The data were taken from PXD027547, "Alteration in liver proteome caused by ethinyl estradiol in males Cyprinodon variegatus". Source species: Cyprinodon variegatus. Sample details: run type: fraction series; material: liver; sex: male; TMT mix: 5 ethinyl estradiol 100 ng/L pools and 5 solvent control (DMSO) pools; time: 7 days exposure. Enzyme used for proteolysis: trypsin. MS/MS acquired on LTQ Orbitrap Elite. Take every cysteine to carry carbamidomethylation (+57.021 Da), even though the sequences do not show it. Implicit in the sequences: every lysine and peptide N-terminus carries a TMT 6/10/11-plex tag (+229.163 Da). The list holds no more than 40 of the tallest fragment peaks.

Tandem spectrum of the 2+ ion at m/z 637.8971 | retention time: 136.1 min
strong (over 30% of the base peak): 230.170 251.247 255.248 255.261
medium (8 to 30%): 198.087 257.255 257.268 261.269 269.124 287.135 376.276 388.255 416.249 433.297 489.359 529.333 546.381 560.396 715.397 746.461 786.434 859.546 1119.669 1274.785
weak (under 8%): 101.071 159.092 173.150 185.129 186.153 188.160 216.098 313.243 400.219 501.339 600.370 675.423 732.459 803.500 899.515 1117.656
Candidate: WLADALK [99%]
PTMs: only the fixed ones
Formula: C55[13C]8H101N11[15N]2O14
Calculated mass: 1273.7800 Da
Error: -0.3 ppm
Fragment assignments: 159.09 W immonium; 230.17 cleaved tag; 376.28 y(1); 388.26 a(1); 416.25 b(1); 489.36 y(2); 501.34 a(2); 529.33 b(2); 560.40 y(3); 600.37 b(3); 675.42 y(4); 715.40 b(4); 746.46 y(5); 786.43 b(5); 859.55 y(6); 899.52 b(6); 1274.79 precursor